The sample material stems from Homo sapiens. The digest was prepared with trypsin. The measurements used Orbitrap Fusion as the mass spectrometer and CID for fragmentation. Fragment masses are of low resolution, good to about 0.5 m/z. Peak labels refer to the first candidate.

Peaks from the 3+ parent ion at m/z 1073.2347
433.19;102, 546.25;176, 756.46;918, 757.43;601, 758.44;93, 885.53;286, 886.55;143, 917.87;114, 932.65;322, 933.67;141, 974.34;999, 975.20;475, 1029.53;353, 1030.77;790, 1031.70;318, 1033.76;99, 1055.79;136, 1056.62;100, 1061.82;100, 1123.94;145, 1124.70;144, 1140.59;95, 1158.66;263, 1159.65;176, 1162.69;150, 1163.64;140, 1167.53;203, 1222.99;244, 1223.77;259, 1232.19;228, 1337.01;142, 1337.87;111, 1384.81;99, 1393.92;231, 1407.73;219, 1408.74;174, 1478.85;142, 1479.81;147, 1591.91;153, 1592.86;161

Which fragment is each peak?
433.19 = y_3 | 546.25 = y_4 | 756.46 = y_6 | 885.53 = y_7 | 886.55 = y_7+i | 917.87 = b_15^2 | 932.65 = b_6 | 933.67 = b_6+i | 974.34 = b_16^2 | 1029.53 = y_9 | 1030.77 = b_17^2 | 1033.76 = b_7 | 1123.94 = b_19^2 | 1140.59 = y_10-18 | 1158.66 = y_10 | 1159.65 = y_10+i | 1162.69 = b_8 | 1167.53 = b_20^2 | 1337.01 = b_23^2 | 1384.81 = y_12 | 1407.73 = b_11 | 1408.74 = b_11+i | 1478.85 = b_12 | 1479.81 = b_12+i | 1591.91 = b_13 | 1592.86 = b_13+i

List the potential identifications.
{"[TMTpro]-ADLNTITESSAALQNLIEGSEPILEER": "99%"}

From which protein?
Utrophin (UTRN, P46939), residues 1599 to 1625.